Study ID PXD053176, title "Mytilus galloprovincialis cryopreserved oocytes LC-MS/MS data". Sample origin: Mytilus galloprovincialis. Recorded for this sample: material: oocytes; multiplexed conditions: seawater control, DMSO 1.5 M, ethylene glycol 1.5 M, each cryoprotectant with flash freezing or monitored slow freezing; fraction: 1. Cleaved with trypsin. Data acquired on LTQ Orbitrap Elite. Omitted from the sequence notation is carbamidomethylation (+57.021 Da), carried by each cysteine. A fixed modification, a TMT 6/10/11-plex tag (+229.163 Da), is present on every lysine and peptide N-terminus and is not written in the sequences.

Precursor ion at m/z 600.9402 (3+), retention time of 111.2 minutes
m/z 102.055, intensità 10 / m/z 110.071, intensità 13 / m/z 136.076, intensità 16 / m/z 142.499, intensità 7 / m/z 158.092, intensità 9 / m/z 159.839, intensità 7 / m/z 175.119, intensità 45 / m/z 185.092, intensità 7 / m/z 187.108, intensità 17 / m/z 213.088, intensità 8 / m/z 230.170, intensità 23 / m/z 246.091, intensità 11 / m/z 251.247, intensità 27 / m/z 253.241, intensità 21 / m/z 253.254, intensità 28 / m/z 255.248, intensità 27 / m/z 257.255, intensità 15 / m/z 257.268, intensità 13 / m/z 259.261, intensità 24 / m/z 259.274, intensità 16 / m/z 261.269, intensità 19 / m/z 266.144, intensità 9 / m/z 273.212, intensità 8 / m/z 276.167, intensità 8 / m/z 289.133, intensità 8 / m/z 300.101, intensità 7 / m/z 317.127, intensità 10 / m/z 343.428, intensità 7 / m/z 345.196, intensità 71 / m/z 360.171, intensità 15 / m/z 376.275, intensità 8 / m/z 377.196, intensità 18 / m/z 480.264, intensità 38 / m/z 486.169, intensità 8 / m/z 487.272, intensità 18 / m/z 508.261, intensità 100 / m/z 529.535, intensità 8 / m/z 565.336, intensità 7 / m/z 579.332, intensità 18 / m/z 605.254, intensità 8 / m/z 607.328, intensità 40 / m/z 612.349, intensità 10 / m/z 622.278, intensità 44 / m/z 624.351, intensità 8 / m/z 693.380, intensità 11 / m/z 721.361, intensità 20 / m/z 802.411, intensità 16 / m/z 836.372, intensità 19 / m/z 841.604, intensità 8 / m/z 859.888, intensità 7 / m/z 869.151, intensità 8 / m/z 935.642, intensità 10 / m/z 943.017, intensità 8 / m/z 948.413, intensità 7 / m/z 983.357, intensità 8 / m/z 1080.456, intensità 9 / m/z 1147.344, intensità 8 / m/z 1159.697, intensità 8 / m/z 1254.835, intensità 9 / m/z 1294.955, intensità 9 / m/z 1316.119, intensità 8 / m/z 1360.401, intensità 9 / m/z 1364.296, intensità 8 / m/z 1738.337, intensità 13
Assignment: DYVNEDDVNMAMR
Reliability: 0.99
Molecular formula: C71[13C]4H118N19[15N]O27S2; Monoisotopic mass: 1799.8021 Da; Matched intensity: 53%; Cleavages seen: 9 of 12; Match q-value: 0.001; Observed mass: 1799.799 Da
Identified fragments: 102.055 -> immonium E; 136.076 -> immonium Y; 158.092 -> y1-NH3; 175.119 -> y1; 230.170 -> whole tag; 246.091 -> int. NM; 289.133 -> y2-NH3; 317.127 -> int. NMA; 345.196 -> b1; 360.171 -> y3-NH3; 377.196 -> y3; 480.264 -> a2; 508.261 -> b2; 579.332 -> a3; 605.254 -> y5-NH3; 607.328 -> b3; 622.278 -> y5; 693.380 -> a4; 721.361 -> b4; 836.372 -> y7; 948.413 -> b6-NH3; 1080.456 -> b7